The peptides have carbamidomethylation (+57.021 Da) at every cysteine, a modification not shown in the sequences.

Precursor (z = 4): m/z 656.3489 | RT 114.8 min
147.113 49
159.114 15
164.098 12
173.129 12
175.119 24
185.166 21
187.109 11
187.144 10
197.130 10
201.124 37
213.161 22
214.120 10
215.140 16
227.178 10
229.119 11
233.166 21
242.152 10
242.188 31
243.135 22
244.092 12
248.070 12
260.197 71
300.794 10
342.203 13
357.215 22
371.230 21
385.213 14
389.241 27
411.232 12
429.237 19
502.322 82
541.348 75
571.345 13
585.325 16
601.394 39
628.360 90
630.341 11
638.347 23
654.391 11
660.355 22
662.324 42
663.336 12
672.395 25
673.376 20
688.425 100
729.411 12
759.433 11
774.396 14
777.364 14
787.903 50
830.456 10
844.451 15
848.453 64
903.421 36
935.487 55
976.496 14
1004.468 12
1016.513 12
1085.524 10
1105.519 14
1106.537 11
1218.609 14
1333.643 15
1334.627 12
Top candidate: IKDLTTPYIRDEELSCSVLELK (prob. 99%)
Molecular formula: C115H192N28O39S
Monoisotopic mass: 2621.3622 Da
Matched intensity: 59%
Cleavages seen: 13 of 21
Protein: Serine protease inhibitor A3K (Serpina3k, P05545)
Residues: 242-263
Species: Rattus norvegicus
Neutral mass: 2621.366 Da
Annotation:
147.113 49 y1
159.114 15 int(SV-CO)
164.098 12 ?
173.129 12 int(LS-CO)
175.119 24 ?
185.166 21 int(VL-CO)
187.109 11 int(SV)
187.144 10 int(LT-CO)
197.130 10 int(LT-H2O)
201.124 37 int(LS)
213.161 22 int(VL)
214.120 10 ?
215.140 16 int(LT)
227.178 10 ?
229.119 11 int(DL)
233.166 21 ?
242.152 10 ?
242.188 31 b2
243.135 22 int(EL)
244.092 12 ?
248.070 12 int(SC)
260.197 71 y2
300.794 10 ?
342.203 13 int(VLE)
357.215 22 b3
371.230 21 y3-H2O
385.213 14 ?
389.241 27 y3
411.232 12 ?
429.237 19 int(SVLE)
502.322 82 y4
541.348 75 ?
571.345 13 b5
585.325 16 ?
601.394 39 y5
628.360 90 ?
630.341 11 ?
638.347 23 ?
654.391 11 b6-H2O
660.355 22 ?
662.324 42 ?
663.336 12 ?
672.395 25 b6
673.376 20 ?
688.425 100 y6
729.411 12 ?
759.433 11 ?
774.396 14 ?
777.364 14 ?
787.903 50 b13 2+
830.456 10 y7-H2O
844.451 15 b14 2+
848.453 64 y7
903.421 36 ?
935.487 55 y8
976.496 14 ?
1004.468 12 ?
1016.513 12 ?
1085.524 10 ?
1105.519 14 ?
1106.537 11 ?
1218.609 14 ?
1333.643 15 ?
1334.627 12 ?

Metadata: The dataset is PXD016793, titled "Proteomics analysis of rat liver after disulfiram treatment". Source organism: Rattus norvegicus. The sample: strain: Sprague-Dawley; material: liver; treatment: disulfiram; dose: 100 mg/kg body weight; medium: standard diet; time: 12 weeks. The proteins were cleaved with trypsin. Measured on Q Exactive (HCD).